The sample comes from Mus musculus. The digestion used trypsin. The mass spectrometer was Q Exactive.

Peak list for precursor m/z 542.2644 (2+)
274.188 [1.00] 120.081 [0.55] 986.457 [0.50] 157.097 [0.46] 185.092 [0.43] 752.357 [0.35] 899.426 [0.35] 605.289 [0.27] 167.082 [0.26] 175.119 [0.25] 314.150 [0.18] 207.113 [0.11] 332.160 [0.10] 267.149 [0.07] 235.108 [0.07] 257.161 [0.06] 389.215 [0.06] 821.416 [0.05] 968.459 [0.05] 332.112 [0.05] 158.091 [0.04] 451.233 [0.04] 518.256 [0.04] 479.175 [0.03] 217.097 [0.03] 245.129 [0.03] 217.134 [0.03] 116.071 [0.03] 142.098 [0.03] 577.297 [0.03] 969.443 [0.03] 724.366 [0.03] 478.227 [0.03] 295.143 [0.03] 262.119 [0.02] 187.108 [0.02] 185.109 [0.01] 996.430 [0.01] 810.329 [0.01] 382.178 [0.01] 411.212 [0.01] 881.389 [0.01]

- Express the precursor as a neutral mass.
  1082.514 Da, i.e. (m/z − 1.00728) × 2.

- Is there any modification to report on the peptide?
  The answer is no.

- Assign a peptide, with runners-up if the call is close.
  PSFFSEDVR
Confidence: near certain
Alternatives: none found

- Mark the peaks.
  120.081 (immonium F) | 157.097 (a2) | 158.091 (y1-NH3) | 167.082 (b2-H2O) | 175.119 (y1) | 185.092 (b2) | 207.113 (internal-SF-CO) | 217.097 (internal-SF-H2O) | 235.108 (internal-SF) | 257.161 (y2-NH3) | 267.149 (internal-FF-CO) | 274.188 (y2) | 295.143 (internal-FF) | 314.150 (b3-H2O) | 332.160 (b3) | 382.178 (internal-SFF) | 389.215 (y3) | 479.175 (internal-FSED) | 518.256 (y4) | 605.289 (y5) | 752.357 (y6) | 810.329 (b7) | 899.426 (y7) | 986.457 (y8)

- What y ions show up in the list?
  y1, y2, y3, y4, y5, y6, y7 and y8.

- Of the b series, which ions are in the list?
  b2, b3 and b7.